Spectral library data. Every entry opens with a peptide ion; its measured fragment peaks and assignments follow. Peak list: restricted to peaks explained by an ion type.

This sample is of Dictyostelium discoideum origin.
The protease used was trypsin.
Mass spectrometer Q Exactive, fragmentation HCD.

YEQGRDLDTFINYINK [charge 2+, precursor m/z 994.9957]
<pre>
147.1133,14 [y1]
244.1304,20 [y2-NH3]
261.1569,100 [y2]
374.2421,19 [y3]
537.3006,19 [y4]
977.4363,67 [b8]
1078.4784,22 [b9]
1225.5592,28 [b10]
1226.5533,29 [b10 isotope]
1338.6466,30 [b11]
</pre>
Probability correct: 0.99

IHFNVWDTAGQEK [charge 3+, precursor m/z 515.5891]
<pre>
110.0720,22 [Imm-H]
120.0812,16 [Imm-F]
129.1027,26 [y1-H2O]
147.1132,16 [y1]
159.0923,100 [Imm-W]
217.0818,5 [internal DT]
234.1245,14 [internal FN-CO]
251.1513,36 [b2]
258.1447,14 [y2-H2O]
262.1190,13 [internal FN]
276.1560,6 [y2]
387.1901,5 [y3-NH3]
398.2204,18 [b3]
461.2375,30 [y4]
498.2476,14 [b8-H2O^2]
512.2628,22 [b4]
532.2760,22 [y5]
583.3344,11 [a5]
611.3317,30 [b5]
633.3237,24 [y6]
730.3363,14 [y7-H2O]
748.3538,36 [y7]
</pre>
Probability correct: 0.90

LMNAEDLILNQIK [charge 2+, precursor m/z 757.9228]
<pre>
129.1027,66 [y1-H2O]
147.1128,20 [y1]
217.1377,100 [a2]
245.1331,44 [b2]
356.1942,13 [internal LNQ]
359.1755,20 [b3]
502.2999,25 [y4]
615.3851,66 [y5]
728.4712,45 [y6]
841.5575,19 [y7]
956.5737,52 [y8]
1085.6090,42 [y9]
1270.6899,23 [y11]
1271.6989,23 [y11 isotope]
</pre>
Probability correct: 0.99

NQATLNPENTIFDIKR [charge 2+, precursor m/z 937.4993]
<pre>
175.1196,14 [y1]
226.0831,17 [b2-NH3]
243.1097,52 [b2]
297.1194,5 [b3-NH3]
303.2152,6 [y2]
314.1469,29 [b3]
341.1455,5 [internal NPE]
397.1828,23 [b4-H2O]
398.1689,4 [b4-NH3]
400.2199,4 [internal ATLN]
415.1949,16 [b4]
416.2996,21 [y3]
510.2698,15 [b5-H2O]
531.3264,6 [y4]
616.8380,6 [y10^2]
624.3080,5 [b6-H2O]
642.3243,4 [b6]
678.3965,9 [y5]
791.4747,5 [y6]
892.5281,7 [y7]
1006.5745,13 [y8]
1215.6421,8 [y10-NH3]
1232.6654,100 [y10]
1329.6880,10 [y11-NH3]
1346.7091,41 [y11]
1459.7937,15 [y12]
1460.7949,17 [y12 isotope]
1560.8386,17 [y13]
1561.8523,19 [y13 isotope]
1631.8875,10 [y14]
</pre>
Probability correct: 0.99